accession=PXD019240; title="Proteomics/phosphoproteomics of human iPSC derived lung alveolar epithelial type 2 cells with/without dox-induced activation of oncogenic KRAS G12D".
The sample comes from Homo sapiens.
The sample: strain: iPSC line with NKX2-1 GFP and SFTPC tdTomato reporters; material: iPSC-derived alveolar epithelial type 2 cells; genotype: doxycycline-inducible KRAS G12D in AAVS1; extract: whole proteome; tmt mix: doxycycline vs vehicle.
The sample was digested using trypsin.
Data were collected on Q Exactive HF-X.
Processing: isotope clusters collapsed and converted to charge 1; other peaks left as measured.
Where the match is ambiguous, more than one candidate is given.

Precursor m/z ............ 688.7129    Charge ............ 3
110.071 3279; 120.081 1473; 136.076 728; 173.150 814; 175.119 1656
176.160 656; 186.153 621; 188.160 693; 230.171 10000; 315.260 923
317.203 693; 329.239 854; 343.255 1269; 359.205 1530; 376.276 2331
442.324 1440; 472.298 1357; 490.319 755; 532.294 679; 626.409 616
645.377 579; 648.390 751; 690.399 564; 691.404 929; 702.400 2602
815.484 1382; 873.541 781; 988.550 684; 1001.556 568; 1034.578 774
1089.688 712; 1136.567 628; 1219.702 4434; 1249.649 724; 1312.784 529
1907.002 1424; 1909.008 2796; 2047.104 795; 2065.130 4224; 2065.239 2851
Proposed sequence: [TMT6plex]-SQSLGIIC[Carbamidomethyl]HFC[Carbamidomethyl]K[TMT6plex]R
Conf.: near certain, 99%
Mods: a TMT 6/10/11-plex tag on the N-terminus, carbamidomethylation on C8, carbamidomethylation on C11 and a TMT 6/10/11-plex tag on K12
Calculated mass: 2063.1174 Da
Mass error: -0.3 ppm
Share of listed intensity explained: 39%
Bonds covered: 7 of 12
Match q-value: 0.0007
Source protein: Zinc finger MYM-type protein 2 (ZMYM2, Q9UBW7)
Protein's organism: Homo sapiens
Order not shown by the fragments: Q2-S3, C8-K12
Matched peaks:
- immonium H, 110.071
- immonium F, 120.081
- y1+, 175.119
- intact tag, 230.171
- b1+, 317.203
- b3+, 532.294
- b4+, 645.377
- b5+, 702.400
- b6+, 815.484
- y6+, 1136.567
- y7+, 1249.649